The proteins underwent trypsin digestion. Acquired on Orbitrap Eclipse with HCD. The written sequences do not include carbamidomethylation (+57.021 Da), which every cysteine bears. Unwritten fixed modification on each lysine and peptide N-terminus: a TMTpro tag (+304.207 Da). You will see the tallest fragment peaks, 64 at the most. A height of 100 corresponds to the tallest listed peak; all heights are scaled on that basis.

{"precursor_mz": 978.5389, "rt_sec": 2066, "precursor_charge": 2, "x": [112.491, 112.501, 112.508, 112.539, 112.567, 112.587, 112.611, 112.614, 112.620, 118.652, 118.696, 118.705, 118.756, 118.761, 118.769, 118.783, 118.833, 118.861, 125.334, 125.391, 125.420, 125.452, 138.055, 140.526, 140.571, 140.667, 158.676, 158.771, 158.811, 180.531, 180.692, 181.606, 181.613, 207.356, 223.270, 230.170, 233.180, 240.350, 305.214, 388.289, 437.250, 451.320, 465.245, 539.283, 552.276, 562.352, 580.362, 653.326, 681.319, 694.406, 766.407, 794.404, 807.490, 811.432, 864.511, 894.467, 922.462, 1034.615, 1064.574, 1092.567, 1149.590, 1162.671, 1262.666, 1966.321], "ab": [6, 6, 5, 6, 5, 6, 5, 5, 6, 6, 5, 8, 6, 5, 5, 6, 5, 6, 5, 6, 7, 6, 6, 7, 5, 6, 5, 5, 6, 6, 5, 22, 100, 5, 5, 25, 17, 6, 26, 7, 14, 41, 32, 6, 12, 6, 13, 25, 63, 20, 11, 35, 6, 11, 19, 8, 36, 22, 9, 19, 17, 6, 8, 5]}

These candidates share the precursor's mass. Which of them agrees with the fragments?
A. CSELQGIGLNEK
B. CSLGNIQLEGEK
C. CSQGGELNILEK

Selected: A, CSELQGIGLNEK. b and y ions with a match: 15 for A, 4 for B and 4 for C.

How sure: 99%
Annotation: 681.319 = b3; 451.320 = y1; 922.462 = b5; 794.404 = b4; 465.245 = b1; 305.214 = tag ion; 653.326 = a3; 1034.615 = y7; 694.406 = y3; 864.511 = y5; 1092.567 = b7; 1149.590 = b8; 437.250 = a1; 580.362 = y2; 552.276 = b2; 766.407 = a4; 1064.574 = a7; 894.467 = a5; 1262.666 = b9; 1162.671 = y8; 562.352 = y2-H2O; 807.490 = y4